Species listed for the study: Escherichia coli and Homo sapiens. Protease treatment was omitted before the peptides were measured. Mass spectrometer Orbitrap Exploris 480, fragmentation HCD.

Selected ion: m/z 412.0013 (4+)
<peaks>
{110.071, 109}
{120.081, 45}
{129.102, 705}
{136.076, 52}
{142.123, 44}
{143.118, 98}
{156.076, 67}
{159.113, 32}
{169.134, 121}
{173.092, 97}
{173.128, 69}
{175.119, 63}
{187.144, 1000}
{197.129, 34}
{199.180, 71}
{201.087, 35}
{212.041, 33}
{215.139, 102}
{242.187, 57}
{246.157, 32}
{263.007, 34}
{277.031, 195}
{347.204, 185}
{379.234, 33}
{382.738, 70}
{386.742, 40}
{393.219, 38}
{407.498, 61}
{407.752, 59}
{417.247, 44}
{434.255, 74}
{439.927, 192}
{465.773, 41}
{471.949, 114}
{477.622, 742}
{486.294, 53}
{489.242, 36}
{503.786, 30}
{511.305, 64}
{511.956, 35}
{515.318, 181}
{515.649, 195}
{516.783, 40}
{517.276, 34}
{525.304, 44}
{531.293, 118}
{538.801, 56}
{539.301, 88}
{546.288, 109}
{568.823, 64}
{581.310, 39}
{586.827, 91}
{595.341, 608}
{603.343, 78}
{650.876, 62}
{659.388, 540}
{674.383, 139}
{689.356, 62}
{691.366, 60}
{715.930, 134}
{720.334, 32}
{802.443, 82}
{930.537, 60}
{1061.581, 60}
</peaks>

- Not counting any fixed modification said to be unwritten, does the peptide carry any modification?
  Modifications to report: none.

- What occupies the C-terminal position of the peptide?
  Leucine or isoleucine (L/I)

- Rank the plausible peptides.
  - TILKKMKQKEREL [almost certain]

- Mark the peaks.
  187.144,a2
197.129,b2-H2O
215.139,b2
242.187,LK internal
386.742,y12(4+)
407.498,prec-H2O(4+)
407.752,prec-H2O(4+) isotope
417.247,y3
439.927,y10(3+)
465.773,y7(2+)
477.622,y11(3+)
515.318,y12(3+)
515.649,y12(3+) isotope
531.293,y8(2+)
546.288,y4
586.827,y9-NH3(2+)
595.341,y9(2+)
650.876,y10-NH3(2+)
659.388,y10(2+)
674.383,y5
715.930,y11(2+)
802.443,y6
930.537,y7
1061.581,y8